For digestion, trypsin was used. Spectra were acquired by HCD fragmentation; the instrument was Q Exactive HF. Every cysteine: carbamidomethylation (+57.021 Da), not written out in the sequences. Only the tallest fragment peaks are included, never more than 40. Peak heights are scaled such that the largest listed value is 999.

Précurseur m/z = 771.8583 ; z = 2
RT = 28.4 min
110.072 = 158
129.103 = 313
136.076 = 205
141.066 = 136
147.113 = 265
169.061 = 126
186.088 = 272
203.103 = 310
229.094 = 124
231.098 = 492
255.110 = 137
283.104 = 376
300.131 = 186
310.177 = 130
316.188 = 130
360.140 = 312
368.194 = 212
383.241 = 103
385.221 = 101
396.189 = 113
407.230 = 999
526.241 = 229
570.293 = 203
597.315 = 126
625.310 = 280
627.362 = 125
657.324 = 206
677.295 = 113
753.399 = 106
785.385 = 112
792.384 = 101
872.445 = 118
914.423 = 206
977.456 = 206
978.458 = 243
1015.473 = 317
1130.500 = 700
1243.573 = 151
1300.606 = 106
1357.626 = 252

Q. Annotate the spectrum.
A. {"y3+": 407.23, "y9+": 1130.50, "int. TE": 231.10, "b4-NH3+": 283.10, "y8+": 1015.47, "y1-H2O+": 129.10, "int. TE-CO": 203.10, "b2+": 186.09, "y1+": 147.11, "y12+": 1357.63, "y7+": 914.42, "y5+": 657.32, "imm. Y": 136.08, "y4+": 570.29, "b4+": 300.13, "y2+": 310.18, "b2-NH3+": 169.06, "int. NGG": 229.09, "b5-NH3+": 396.19, "y6+": 785.39, "y11+": 1300.61}

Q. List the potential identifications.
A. ANGGIDTEQSYPYK (confident)

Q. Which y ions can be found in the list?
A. y1, y2, y3, y4, y5, y6, y7, y8, y9, y11 and y12.

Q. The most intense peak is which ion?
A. m/z 407.230 corresponds to y3+, i.e. the last 3 residues (PYK), charge 1+.